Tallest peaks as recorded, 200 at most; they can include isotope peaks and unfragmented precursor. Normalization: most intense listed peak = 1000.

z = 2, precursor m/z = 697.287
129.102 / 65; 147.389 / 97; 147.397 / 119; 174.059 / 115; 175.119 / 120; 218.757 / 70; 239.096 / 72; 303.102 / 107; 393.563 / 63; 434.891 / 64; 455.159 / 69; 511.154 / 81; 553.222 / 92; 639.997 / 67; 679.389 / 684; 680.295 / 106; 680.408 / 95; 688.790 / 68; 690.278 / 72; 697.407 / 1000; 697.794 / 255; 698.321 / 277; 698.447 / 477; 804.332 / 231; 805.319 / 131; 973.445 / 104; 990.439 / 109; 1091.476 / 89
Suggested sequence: [Acetyl]-METSVNHSMC[Carbamidomethyl]R
Conf.: 0.99
Alternatives: none
Chemical formula: C53H88N18O20S3; Calculated monoisotopic mass: 1392.5584 Da; Intensity explained: 19%; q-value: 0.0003; Taxon: Trichoplusia ni; Measured neutral mass: 1392.559 Da
Fragment matches:
y6: 804.332
y1: 175.119
b1: 174.059
y8: 990.439
b2: 303.102
y4: 553.222
y9: 1091.476
y5: 690.278

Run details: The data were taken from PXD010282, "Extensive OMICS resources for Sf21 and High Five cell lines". Organisms in this study: Spodoptera frugiperda and Trichoplusia ni. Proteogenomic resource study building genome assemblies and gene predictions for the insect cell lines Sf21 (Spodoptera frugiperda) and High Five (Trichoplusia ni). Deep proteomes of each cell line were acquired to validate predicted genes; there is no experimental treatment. Sample details: strain: High Five; material: cells; extract: tryptic peptides, high pH reversed-phase prefractionated; method: MaxQuant Andromeda peak list, HCD FTMS. The digestion used trypsin. Multiply charged fragments may be listed at their singly charged m/z, since the data were charge-deconvoluted.